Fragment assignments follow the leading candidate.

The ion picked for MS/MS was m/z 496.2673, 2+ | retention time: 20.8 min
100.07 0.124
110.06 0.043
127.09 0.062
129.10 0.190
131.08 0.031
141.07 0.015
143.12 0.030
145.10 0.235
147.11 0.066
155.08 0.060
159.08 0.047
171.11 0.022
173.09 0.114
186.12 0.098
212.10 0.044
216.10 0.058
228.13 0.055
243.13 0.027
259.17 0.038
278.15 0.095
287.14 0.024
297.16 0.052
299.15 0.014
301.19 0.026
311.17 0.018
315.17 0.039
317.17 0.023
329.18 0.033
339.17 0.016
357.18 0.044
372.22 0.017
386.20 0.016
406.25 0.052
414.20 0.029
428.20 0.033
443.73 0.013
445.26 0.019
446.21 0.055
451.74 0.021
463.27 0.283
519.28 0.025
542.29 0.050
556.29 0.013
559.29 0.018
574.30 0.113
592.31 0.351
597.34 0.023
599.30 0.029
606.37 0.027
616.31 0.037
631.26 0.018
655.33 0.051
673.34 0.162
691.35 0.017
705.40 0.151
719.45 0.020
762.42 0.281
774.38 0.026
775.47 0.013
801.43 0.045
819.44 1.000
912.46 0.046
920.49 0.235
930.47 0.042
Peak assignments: y1 147.11, y2 278.15, y3 406.25, y4 463.27, y5 592.31, y6 705.40, y7 762.42, y8 819.44, y9 920.49, b2 173.09, b4 287.14, y1-H2O 129.10, y4-H2O 445.26, y5-H2O 574.30, y8-H2O 801.43, y9-H2O++ 451.74, b2-H2O 155.08, b3-H2O 212.10, a2 145.10, internal TG-CO 131.08, internal TG-H2O 141.07, internal GL-CO 143.12, internal TG 159.08, internal GL 171.11, internal GK 186.12, internal TGG 216.10, internal GGL 228.13, internal LE 243.13, internal EGK-H2O 297.16, internal EGK 315.17, internal GKM 317.17, internal TGGL 329.18, internal GGLE 357.18, internal EGKM 446.21
Top hit: ATGGLEGKMK, probability 99%
Modified residues: none; Calculated mass: 990.5168 Da; Explained intensity: 79%; Bond coverage: 9 of 9; Protein: Neuroblast differentiation-associated protein AHNAK (AHNAK, Q09666)

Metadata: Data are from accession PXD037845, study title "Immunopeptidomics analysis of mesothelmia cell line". The analysed material came from Homo sapiens. Note that the peptides were measured with no protease digestion. Spectra from Orbitrap Fusion.